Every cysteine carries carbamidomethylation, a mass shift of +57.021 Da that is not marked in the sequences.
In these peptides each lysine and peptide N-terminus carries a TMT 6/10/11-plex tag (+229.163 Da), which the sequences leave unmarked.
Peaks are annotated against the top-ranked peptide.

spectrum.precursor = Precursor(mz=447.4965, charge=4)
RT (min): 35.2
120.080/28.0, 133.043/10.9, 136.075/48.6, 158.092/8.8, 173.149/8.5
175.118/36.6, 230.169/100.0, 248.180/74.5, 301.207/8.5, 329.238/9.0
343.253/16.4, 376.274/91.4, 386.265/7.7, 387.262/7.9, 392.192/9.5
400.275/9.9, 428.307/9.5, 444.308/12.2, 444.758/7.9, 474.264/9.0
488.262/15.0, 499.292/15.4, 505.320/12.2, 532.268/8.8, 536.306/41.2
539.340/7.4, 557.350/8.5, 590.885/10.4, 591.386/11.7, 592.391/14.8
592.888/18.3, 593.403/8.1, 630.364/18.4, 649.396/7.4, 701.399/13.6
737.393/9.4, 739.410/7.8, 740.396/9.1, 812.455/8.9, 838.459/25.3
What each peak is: 376.274 -> y1; 536.306 -> y2; 649.396 -> y3; 812.455 -> y4; 343.253 -> b1; 444.308 -> b2; 630.364 -> b4; 701.399 -> b5; 838.459 -> b6; 488.262 -> b7(2+); 133.043 -> imm(C(cam)); 136.075 -> imm(Y); 230.169 -> intact tag
Candidate: LTADAHHYLCK
How sure: 99%
Mods: only the fixed ones
Calculated monoisotopic mass: 1785.9602 Da
Precursor mass error: -1.8 ppm
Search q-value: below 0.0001
Species: Homo sapiens
Neutral mass: 1785.957 Da
Residues whose order the peaks leave open: A3-D4

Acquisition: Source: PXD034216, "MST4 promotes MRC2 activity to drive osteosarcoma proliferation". Sample source (organism): Homo sapiens. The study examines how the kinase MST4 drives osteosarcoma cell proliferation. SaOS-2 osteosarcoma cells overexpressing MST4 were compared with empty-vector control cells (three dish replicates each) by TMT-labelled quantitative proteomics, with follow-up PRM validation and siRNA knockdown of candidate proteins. Sample conditions: strain: SaOS-2; material: osteosarcoma cells; tmt mix: MST4 overexpression and empty vector control, three replicates each. The enzyme used for digestion was trypsin. Fragmentation was carried out by HCD, with Orbitrap Fusion as the instrument.